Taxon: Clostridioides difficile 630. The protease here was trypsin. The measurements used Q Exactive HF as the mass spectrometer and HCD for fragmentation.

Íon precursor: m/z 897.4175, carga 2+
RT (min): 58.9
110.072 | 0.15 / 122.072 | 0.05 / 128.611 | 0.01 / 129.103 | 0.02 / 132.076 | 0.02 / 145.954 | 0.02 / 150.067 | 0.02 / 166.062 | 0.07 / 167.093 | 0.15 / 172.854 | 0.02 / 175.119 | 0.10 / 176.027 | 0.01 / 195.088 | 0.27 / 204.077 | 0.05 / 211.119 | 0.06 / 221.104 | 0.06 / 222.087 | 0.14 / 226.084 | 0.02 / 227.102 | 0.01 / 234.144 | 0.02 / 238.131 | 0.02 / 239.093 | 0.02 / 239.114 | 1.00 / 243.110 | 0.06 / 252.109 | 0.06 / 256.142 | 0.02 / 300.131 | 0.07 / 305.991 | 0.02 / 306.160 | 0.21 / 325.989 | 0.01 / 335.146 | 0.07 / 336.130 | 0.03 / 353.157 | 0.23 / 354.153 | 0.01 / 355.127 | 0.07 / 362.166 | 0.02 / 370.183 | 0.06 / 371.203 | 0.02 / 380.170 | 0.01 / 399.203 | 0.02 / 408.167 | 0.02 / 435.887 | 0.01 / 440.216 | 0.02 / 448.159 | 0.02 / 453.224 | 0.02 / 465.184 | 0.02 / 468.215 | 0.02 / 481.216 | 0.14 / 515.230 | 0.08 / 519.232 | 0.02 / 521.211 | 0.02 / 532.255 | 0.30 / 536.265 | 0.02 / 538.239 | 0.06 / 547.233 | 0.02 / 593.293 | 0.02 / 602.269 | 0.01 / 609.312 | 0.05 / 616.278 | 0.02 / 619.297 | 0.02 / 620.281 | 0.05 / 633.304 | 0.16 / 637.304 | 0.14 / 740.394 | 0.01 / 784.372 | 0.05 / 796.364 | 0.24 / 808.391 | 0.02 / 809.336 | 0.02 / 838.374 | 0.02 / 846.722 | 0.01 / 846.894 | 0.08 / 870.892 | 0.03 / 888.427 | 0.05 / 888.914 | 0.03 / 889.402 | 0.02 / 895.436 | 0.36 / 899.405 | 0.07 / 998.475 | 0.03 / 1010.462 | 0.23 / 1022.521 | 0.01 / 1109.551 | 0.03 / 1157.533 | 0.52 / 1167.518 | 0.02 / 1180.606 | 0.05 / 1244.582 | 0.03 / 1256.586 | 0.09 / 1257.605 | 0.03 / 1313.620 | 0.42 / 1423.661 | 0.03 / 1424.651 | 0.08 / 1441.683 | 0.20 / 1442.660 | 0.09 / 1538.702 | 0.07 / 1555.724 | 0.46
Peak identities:
H immonium 110.072
y1 175.119
a2 211.119
b2-H2O 221.104
internal PE 227.102
b2 239.114
internal NQ 243.110
internal HN 252.109
internal NQG 300.131
y2 306.160
b3-H2O 335.146
b3-NH3 336.130
b3 353.157
internal HNQ 380.170
a4 453.224
b4 481.216
y4-NH3 515.230
b5-NH3 521.211
y4 532.255
b5 538.239
a6 609.312
y5-NH3 616.278
b6-H2O 619.297
b6-NH3 620.281
y5 633.304
b6 637.304
b7 784.372
y6 796.364
y14-NH3²⁺ 838.374
y14²⁺ 846.894
p-NH3²⁺ 888.914
y7 895.436
b8 899.405
b9 998.475
y8 1010.462
y9 1157.533
b11-H2O 1244.582
y11 1313.620
y12-H2O 1423.661
y12-NH3 1424.651
y12 1441.683
y13-NH3 1538.702
y13 1555.724
Peptide: THNQGVFDVYTPEMR - 99%
Molecular formula: C78H116N22O25S
Calculated mass: 1792.8203 Da
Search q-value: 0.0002
Species: Clostridioides difficile
Precursor neutral mass: 1792.820 Da
Residues the ladder does not order: P12-E13